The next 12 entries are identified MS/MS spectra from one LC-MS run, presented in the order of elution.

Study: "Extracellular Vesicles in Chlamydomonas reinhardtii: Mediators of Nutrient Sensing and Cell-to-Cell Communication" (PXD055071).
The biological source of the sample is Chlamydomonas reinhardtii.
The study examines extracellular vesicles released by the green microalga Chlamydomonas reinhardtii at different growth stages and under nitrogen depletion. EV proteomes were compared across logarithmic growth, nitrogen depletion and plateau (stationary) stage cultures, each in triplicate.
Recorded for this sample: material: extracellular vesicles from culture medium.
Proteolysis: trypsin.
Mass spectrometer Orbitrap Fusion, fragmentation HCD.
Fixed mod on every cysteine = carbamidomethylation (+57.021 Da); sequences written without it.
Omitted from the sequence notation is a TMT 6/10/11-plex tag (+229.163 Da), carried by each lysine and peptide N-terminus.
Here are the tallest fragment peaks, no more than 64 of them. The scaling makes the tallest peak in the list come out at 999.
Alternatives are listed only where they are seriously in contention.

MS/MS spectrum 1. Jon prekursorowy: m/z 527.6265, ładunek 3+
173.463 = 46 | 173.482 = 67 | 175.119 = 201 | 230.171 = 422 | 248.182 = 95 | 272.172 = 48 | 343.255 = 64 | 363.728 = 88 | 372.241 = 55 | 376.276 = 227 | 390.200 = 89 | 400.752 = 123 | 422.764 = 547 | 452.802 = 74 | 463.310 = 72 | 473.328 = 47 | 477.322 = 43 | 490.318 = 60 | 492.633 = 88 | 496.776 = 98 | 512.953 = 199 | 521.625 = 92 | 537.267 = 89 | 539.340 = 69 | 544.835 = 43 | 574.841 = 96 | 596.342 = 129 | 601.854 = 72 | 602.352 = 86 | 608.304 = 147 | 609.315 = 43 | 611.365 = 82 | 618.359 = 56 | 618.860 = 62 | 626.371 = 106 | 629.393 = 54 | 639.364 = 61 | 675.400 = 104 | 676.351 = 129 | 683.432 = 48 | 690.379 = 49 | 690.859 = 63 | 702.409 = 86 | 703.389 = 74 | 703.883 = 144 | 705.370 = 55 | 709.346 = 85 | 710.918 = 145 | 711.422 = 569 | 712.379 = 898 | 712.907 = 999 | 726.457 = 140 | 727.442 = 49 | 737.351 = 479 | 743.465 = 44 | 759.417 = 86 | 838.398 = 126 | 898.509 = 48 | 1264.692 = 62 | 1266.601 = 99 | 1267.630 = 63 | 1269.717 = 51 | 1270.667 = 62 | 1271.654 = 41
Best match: CFAETPNKR
How sure: very high
Runners-up: nothing close
Fragment assignments: {"175.119": "y1", "743.465": "y4", "372.241": "y4++", "422.764": "y5++", "596.342": "y8++", "390.200": "b1", "537.267": "b2", "608.304": "b3", "737.351": "b4", "838.398": "b5", "703.883": "b8++", "629.393": "y3-NH3", "726.457": "y4-NH3", "363.728": "y4-NH3++", "521.625": "precursor-H2O+++", "230.171": "intact tag"}

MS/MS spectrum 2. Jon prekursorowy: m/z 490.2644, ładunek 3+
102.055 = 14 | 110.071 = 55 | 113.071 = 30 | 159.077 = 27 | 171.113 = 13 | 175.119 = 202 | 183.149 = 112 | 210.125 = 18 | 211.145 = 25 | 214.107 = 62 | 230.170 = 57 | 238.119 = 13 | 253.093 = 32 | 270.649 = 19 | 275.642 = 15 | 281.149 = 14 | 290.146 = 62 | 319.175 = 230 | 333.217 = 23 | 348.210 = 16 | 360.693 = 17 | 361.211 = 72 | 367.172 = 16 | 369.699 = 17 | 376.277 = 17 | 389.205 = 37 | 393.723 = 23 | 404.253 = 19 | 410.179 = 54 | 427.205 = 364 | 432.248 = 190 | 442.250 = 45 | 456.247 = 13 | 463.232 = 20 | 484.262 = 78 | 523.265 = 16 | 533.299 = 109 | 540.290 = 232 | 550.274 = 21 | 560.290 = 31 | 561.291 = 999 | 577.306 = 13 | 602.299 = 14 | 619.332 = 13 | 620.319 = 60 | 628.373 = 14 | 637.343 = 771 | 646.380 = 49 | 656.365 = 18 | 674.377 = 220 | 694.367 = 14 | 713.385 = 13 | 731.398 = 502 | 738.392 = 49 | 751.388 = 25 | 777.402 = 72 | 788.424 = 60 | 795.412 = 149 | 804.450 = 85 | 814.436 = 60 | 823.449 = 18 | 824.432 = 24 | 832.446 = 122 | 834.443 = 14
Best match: MAEIGTPIHDR
How sure: very high
Runners-up: nothing close
Fragment assignments: {"175.119": "y1", "290.146": "y2", "427.205": "y3", "214.107": "y3++", "540.290": "y4", "270.649": "y4++", "637.343": "y5", "319.175": "y5++", "738.392": "y6", "369.699": "y6++", "795.412": "y7", "361.211": "b1", "432.248": "b2", "561.291": "b3", "674.377": "b4", "731.398": "b5", "832.446": "b6", "410.179": "y3-NH3", "523.265": "y4-NH3", "619.332": "y5-H2O", "620.319": "y5-NH3", "360.693": "y6-H2O++", "777.402": "y7-H2O", "389.205": "y7-H2O++", "656.365": "b4-H2O", "713.385": "b5-H2O", "814.436": "b6-H2O", "333.217": "a1", "404.253": "a2", "533.299": "a3", "646.380": "a4", "804.450": "a6", "484.262": "precursor-H2O+++", "159.077": "int(GT)", "171.113": "int(IG)", "183.149": "int(PI-CO)", "211.145": "int(PI)", "253.093": "int(HD)", "463.232": "int(PIHD)", "102.055": "immonium E", "110.071": "immonium H", "230.170": "intact tag"}

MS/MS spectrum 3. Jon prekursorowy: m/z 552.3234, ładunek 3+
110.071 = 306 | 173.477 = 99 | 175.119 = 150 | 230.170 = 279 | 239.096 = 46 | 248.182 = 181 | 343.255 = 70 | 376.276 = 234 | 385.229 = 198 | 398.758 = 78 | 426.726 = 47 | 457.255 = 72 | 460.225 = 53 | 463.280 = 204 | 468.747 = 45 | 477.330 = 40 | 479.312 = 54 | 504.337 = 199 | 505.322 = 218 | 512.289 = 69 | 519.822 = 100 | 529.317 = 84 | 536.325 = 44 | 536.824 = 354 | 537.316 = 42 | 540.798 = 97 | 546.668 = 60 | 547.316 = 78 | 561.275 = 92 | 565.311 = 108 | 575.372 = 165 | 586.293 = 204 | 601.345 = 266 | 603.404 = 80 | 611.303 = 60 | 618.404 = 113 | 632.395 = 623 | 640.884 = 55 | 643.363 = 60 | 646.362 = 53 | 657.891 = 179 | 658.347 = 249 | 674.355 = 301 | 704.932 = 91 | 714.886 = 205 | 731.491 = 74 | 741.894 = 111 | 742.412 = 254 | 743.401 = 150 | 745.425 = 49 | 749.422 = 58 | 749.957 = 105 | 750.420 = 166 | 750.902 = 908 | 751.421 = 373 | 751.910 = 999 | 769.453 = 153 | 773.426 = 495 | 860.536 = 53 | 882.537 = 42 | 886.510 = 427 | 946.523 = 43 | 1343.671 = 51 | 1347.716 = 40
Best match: DDTIVLHGAGAK
How sure: very high
Runners-up: nothing close
Fragment assignments: {"376.276": "y1", "504.337": "y3", "575.372": "y4", "632.395": "y5", "769.453": "y6", "385.229": "y6++", "882.537": "y7", "460.225": "b2", "561.275": "b3", "674.355": "b4", "773.426": "b5", "886.510": "b6", "512.289": "b7++", "540.798": "b8++", "646.362": "a4", "110.071": "immonium H", "230.170": "intact tag"}

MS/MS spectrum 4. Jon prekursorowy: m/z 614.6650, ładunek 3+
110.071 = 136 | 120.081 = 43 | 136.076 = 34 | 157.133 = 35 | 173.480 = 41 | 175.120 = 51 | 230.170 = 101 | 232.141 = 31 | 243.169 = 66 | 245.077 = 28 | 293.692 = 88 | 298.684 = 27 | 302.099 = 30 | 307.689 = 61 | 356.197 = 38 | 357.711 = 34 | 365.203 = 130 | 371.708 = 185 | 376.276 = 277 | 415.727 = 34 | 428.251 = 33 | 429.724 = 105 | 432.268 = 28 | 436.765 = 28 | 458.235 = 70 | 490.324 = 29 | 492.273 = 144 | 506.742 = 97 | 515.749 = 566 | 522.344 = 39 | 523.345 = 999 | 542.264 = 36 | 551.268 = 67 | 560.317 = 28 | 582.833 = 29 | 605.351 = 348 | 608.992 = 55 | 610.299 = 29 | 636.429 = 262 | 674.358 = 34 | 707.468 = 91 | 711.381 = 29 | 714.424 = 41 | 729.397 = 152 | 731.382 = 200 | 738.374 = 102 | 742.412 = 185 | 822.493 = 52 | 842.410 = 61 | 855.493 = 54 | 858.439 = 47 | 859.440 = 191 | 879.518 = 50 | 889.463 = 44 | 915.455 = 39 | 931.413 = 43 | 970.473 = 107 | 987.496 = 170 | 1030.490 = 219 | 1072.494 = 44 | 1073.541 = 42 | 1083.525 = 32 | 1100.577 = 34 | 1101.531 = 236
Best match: FIDHLQQGNTNLGR
How sure: very high
Runners-up: nothing close
Fragment assignments: {"175.120": "y1", "232.141": "y2", "560.317": "y5", "674.358": "y6", "731.382": "y7", "859.440": "y8", "987.496": "y9", "1100.577": "y10", "490.324": "b2", "605.351": "b3", "742.412": "b4", "371.708": "b4++", "855.493": "b5", "428.251": "b5++", "842.410": "y8-NH3", "970.473": "y9-NH3", "608.992": "precursor-NH3+++", "110.071": "immonium H", "120.081": "immonium F", "230.170": "intact tag"}

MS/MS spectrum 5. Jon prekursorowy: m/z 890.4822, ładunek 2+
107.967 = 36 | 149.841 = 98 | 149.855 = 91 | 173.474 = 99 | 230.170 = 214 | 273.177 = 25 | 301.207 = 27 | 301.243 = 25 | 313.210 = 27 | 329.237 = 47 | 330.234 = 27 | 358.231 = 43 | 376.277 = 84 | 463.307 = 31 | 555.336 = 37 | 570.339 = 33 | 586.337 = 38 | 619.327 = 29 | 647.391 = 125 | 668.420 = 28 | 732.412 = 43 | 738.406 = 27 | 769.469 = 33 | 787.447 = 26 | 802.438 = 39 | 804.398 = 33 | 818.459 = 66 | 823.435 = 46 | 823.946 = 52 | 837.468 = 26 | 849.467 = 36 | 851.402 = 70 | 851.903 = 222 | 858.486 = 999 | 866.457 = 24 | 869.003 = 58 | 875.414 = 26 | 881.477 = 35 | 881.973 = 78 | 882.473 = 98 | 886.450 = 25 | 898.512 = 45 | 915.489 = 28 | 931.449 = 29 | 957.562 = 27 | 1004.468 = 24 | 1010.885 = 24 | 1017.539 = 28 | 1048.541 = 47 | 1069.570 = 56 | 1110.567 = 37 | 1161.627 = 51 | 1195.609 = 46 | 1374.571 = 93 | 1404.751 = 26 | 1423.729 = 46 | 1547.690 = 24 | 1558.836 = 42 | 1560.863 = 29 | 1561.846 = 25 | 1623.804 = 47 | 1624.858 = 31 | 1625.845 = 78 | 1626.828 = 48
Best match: M(+15.99)LELTEGNPSSK
How sure: high
Runners-up: nothing close
Fragment assignments: {"376.277": "y1", "463.307": "y2", "647.391": "y4", "818.459": "y6", "1048.541": "y8", "1161.627": "y9", "619.327": "b3", "732.412": "b4", "555.336": "b3-CH4SO", "668.420": "b4-CH4SO", "1069.570": "b8-CH4SO", "858.486": "precursor-CH4SO++", "881.477": "precursor-H2O++", "881.973": "precursor-NH3++", "230.170": "intact tag", "882.473": "precursor-NH3++ isotope"}

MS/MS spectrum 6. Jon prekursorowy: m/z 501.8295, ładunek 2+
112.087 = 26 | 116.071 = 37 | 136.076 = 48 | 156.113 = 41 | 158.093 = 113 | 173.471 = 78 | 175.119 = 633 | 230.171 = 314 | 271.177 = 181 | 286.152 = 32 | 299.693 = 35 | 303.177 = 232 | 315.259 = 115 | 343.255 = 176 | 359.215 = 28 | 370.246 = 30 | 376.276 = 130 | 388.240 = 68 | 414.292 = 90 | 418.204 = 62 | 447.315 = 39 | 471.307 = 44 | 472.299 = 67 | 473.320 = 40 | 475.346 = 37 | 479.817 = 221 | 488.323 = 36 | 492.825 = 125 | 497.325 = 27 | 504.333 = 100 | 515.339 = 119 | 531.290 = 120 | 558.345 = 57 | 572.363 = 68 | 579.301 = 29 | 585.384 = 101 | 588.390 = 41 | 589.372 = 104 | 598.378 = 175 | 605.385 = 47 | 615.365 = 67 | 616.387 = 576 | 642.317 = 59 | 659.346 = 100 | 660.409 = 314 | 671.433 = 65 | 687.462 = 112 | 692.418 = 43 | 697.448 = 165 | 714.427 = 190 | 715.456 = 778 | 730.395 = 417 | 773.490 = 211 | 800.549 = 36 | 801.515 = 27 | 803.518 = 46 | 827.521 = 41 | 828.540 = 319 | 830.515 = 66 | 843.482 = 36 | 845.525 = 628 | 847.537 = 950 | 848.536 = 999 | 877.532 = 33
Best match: LATTVLR
How sure: very high
Runners-up: nothing close
Fragment assignments: {"175.119": "y1", "488.323": "y4", "589.372": "y5", "660.409": "y6", "343.255": "b1", "414.292": "b2", "515.339": "b3", "616.387": "b4", "715.456": "b5", "828.540": "b6", "158.093": "y1-NH3", "271.177": "y2-NH3", "370.246": "y3-NH3", "497.325": "b3-H2O", "598.378": "b4-H2O", "697.448": "b5-H2O", "315.259": "a1", "588.390": "a4", "687.462": "a5", "800.549": "a6", "492.825": "precursor-H2O++", "112.087": "immonium R-NH3", "230.171": "intact tag"}

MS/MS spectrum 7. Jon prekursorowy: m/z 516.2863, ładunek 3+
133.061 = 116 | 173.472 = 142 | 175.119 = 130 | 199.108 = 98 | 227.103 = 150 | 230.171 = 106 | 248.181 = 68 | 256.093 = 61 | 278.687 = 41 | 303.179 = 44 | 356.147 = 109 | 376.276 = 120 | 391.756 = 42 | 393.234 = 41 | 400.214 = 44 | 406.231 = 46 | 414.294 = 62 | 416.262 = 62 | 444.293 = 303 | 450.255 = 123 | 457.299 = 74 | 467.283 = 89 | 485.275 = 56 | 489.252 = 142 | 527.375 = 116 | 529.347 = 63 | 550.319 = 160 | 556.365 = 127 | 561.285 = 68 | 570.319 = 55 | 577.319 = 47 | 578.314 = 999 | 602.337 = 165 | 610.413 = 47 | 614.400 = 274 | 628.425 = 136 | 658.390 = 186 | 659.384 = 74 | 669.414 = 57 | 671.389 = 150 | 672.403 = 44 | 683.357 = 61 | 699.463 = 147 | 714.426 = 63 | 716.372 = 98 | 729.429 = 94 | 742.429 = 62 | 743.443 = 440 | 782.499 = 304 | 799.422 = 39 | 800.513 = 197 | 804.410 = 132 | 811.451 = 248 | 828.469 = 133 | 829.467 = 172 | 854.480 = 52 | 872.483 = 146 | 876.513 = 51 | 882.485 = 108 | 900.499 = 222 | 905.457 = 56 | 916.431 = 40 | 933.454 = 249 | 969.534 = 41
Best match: YGQPEEVAGLVR
How sure: very high
Runners-up: nothing close
Fragment assignments: {"175.119": "y1", "444.293": "y4", "614.400": "y6", "743.443": "y7", "872.483": "y8", "969.534": "y9", "485.275": "y9++", "393.234": "b1", "450.255": "b2", "578.314": "b3", "804.410": "b5", "933.454": "b6", "854.480": "y8-H2O", "561.285": "b3-NH3", "916.431": "b6-NH3", "550.319": "a3", "905.457": "a6", "356.147": "int(PEE)", "230.171": "intact tag"}

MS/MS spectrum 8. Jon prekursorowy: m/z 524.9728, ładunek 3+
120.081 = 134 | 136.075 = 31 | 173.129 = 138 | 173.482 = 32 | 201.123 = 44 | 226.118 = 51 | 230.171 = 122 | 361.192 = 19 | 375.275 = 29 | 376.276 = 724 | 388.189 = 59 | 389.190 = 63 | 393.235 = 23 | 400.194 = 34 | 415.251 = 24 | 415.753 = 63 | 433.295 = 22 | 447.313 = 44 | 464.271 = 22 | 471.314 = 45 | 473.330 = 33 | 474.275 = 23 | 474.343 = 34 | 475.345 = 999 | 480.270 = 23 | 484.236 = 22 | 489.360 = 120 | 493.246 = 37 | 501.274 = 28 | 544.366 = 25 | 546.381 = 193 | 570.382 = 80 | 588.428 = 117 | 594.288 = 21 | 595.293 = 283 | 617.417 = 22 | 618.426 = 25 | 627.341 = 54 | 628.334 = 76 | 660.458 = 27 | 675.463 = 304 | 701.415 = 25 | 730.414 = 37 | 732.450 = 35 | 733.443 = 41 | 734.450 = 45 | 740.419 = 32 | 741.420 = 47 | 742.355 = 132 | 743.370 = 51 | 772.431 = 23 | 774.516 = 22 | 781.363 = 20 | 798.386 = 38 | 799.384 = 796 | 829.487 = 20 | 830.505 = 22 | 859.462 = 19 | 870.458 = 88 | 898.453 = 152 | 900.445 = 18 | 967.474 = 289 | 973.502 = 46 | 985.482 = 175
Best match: YSDFGVSIVK
How sure: very high
Runners-up: nothing close
Fragment assignments: {"376.276": "y1", "475.345": "y2", "588.428": "y3", "675.463": "y4", "393.235": "b1", "480.270": "b2", "595.293": "b3", "742.355": "b4", "799.384": "b5", "898.453": "b6", "985.482": "b7", "967.474": "b7-H2O", "870.458": "a6", "173.129": "int(SI-CO)", "201.123": "int(SI)", "120.081": "immonium F", "136.075": "immonium Y", "230.171": "intact tag"}
Another precursor seems to contribute: LGAVCENLLK (3+), giving b3 471.314, y2 489.360, b4 570.382, b5 730.414, b7 973.502

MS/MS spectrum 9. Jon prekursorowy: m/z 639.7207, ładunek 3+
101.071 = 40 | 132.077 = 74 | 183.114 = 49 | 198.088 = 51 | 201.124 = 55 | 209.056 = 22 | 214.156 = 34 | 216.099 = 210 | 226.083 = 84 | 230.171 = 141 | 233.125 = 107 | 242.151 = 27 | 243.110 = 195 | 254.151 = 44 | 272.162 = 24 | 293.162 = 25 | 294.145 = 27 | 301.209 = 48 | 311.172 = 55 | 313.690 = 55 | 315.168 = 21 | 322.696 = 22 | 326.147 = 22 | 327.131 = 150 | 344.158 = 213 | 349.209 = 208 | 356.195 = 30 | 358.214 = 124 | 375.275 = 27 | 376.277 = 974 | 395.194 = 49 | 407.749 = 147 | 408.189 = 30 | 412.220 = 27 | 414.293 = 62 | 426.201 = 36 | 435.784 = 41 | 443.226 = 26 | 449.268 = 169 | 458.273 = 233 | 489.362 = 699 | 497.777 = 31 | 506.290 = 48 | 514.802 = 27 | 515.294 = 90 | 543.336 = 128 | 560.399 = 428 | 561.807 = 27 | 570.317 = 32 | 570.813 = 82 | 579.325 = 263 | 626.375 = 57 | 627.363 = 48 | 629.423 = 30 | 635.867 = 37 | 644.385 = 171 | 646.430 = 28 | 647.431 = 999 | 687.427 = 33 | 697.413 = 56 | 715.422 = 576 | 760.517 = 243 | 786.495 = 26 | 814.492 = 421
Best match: ALETAVTNQLSAIK
How sure: very high
Runners-up: nothing close
Fragment assignments: {"376.277": "y1", "489.362": "y2", "560.399": "y3", "647.431": "y4", "760.517": "y5", "301.209": "b1", "414.293": "b2", "543.336": "b3", "644.385": "b4", "715.422": "b5", "814.492": "b6", "629.423": "y4-H2O", "435.784": "y6-H2O++", "626.375": "b4-H2O", "697.413": "b5-H2O", "687.427": "a5", "786.495": "a6", "183.114": "int(VT-H2O)", "198.088": "int(TN-H2O)", "201.124": "int(VT)", "214.156": "int(QL-CO)", "216.099": "int(TN)", "242.151": "int(QL)", "243.110": "int(NQ)", "254.151": "int(TAV-H2O)", "272.162": "int(TAV)", "315.168": "int(VTN)", "326.147": "int(TNQ-H2O)", "344.158": "int(TNQ)", "356.195": "int(NQL)", "443.226": "int(VTNQ)", "101.071": "immonium Q", "230.171": "intact tag"}

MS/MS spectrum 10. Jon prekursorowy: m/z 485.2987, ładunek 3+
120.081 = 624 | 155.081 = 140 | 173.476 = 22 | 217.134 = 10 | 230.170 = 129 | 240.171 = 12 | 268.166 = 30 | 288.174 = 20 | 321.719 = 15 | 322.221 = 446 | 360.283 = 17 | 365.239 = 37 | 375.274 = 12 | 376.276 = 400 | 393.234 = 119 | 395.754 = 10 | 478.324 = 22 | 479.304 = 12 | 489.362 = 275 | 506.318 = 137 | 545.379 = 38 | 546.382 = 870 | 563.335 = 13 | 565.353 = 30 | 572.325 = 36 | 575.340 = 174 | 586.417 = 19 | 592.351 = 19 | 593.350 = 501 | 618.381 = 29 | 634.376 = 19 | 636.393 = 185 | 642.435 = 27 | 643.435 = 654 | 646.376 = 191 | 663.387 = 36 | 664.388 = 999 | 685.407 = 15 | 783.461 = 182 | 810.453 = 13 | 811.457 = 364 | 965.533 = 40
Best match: YLSAFPGLK
How sure: very high
Runners-up: nothing close
Fragment assignments: {"376.276": "y1", "489.362": "y2", "546.382": "y3", "643.435": "y4", "322.221": "y4++", "395.754": "y5++", "393.234": "b1", "506.318": "b2", "593.350": "b3", "664.388": "b4", "811.457": "b5", "965.533": "b7", "575.340": "b3-H2O", "646.376": "b4-H2O", "365.239": "a1", "478.324": "a2", "565.353": "a3", "636.393": "a4", "783.461": "a5", "155.081": "int(PG)", "268.166": "int(PGL)", "120.081": "immonium F", "230.170": "intact tag"}

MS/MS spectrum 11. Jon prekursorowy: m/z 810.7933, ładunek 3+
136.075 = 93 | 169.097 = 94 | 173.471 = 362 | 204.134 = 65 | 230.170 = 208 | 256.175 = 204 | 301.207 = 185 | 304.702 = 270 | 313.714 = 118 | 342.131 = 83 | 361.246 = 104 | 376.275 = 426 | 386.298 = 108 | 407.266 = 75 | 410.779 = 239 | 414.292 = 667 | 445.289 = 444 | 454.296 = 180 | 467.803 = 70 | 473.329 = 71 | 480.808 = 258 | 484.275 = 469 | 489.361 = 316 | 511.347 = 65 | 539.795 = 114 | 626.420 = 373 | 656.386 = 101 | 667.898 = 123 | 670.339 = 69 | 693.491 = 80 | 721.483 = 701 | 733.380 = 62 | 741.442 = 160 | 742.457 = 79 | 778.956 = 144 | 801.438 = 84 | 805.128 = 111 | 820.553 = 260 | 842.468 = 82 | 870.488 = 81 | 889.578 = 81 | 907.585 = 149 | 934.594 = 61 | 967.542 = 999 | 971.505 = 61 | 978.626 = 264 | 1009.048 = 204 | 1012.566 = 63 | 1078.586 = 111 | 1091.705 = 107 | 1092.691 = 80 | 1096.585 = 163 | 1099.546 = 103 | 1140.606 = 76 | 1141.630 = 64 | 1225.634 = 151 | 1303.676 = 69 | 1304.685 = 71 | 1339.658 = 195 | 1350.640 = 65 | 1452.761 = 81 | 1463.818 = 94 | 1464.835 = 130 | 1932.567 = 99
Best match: ALPPLVSALNEEPEDHLK
How sure: very high
Runners-up: nothing close
Fragment assignments: {"376.275": "y1", "489.361": "y2", "626.420": "y3", "313.714": "y3++", "741.442": "y4", "870.488": "y5", "967.542": "y6", "484.275": "y6++", "1096.585": "y7", "1225.634": "y8", "1339.658": "y9", "670.339": "y9++", "1452.761": "y10", "1009.048": "y16++", "301.207": "b1", "414.292": "b2", "511.347": "b3", "721.483": "b5", "820.553": "b6", "907.585": "b7", "978.626": "b8", "1091.705": "b9", "1463.818": "b12", "971.505": "b16++", "1078.586": "y7-H2O", "539.795": "y7-H2O++", "889.578": "b7-H2O", "386.298": "a2", "693.491": "a5", "805.128": "precursor-NH3+++", "342.131": "int(PED)", "407.266": "int(PPLV)", "230.170": "intact tag"}

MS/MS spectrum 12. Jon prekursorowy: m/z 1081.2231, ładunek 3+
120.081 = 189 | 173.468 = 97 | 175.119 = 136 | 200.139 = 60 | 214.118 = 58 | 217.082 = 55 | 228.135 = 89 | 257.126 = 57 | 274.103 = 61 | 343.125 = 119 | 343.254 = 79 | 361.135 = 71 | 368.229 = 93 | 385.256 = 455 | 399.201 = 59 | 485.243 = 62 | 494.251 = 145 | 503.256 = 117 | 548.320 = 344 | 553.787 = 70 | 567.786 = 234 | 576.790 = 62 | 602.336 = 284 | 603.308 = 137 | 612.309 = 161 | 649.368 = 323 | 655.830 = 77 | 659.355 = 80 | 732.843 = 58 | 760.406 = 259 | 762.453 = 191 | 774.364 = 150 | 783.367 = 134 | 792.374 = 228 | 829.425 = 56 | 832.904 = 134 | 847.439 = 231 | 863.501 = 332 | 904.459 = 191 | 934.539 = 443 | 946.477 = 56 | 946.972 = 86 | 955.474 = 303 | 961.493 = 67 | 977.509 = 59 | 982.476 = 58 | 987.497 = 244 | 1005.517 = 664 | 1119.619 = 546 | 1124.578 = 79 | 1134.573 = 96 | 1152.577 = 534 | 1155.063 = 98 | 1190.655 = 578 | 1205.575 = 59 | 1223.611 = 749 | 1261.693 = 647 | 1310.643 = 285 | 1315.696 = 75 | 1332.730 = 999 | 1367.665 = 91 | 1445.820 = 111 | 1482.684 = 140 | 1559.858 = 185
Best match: LSGDGTSGTFASGDTVNIAAANAATLTYPLR
How sure: very high
Runners-up: nothing close
Fragment assignments: {"175.119": "y1", "385.256": "y3", "548.320": "y4", "649.368": "y5", "762.453": "y6", "863.501": "y7", "934.539": "y8", "1119.619": "y10", "1190.655": "y11", "1261.693": "y12", "1332.730": "y13", "1445.820": "y14", "1559.858": "y15", "343.254": "b1", "602.336": "b4", "659.355": "b5", "760.406": "b6", "847.439": "b7", "904.459": "b8", "1152.577": "b10", "1223.611": "b11", "1310.643": "b12", "1367.665": "b13", "1482.684": "b14", "368.229": "y3-NH3", "1315.696": "y13-NH3", "829.425": "b7-H2O", "987.497": "b9-H2O", "1134.573": "b10-H2O", "1124.578": "a10", "200.139": "int(NI-CO)", "214.118": "int(VN)", "217.082": "int(DT)", "228.135": "int(NI)", "257.126": "int(AAN)", "274.103": "int(DGT)", "361.135": "int(DGTS)", "120.081": "immonium F"}